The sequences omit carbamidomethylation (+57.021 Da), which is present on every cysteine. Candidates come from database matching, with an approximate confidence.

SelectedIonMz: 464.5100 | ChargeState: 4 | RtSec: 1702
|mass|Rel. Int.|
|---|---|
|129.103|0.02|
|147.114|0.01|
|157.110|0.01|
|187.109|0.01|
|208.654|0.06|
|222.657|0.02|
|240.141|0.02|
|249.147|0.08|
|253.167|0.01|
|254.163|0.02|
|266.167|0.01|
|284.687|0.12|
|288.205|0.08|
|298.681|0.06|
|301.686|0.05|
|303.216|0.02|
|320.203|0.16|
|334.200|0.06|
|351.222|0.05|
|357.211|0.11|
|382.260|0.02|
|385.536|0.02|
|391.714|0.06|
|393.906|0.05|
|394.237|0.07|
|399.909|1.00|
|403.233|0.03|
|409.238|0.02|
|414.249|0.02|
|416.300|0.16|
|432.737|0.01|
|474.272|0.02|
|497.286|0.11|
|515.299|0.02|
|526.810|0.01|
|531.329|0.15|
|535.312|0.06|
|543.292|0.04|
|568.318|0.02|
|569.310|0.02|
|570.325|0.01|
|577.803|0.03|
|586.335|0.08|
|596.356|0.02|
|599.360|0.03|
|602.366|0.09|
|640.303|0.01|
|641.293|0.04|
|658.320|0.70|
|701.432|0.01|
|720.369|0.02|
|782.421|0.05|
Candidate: RSLGEDPRKDVADIRK
Match probability: 0.99
PTMs: none
Precursor mass error: +2.0 ppm
Explained intensity: 68%
Protein match: tRNA wybutosine-synthesizing protein 5 (TYW5, A2RUC4)
Protein's organism: Homo sapiens
Measured neutral mass: 1854.011 Da
Stretches of unproven order: R1-G4, P7-D10
Fragment matches: 147.114 = y1 +K; 303.216 = y2 +R; 416.300 = y3 +I; 208.654 = y3++; 531.329 = y4 +D; 266.167 = y4++; 602.366 = y5 +A; 301.686 = y5++; 701.432 = y6 +V; 351.222 = y6++; 599.360 = y10++; 399.909 = y10+++; 414.249 = b4; 543.292 = b5 +E; 658.320 = b6 +D; 577.803 = b10++; 385.536 = b10+++; 720.369 = b13++ +VAD; 129.103 = y1-H2O; 640.303 = b6-H2O; 641.293 = b6-NH3; 515.299 = a5; 254.163 = internal PR; 382.260 = internal PRK; 497.286 = internal DPRK; 596.356 = internal PRKDV

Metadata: Sample organism: Homo sapiens. Fragmentation was done with HCD.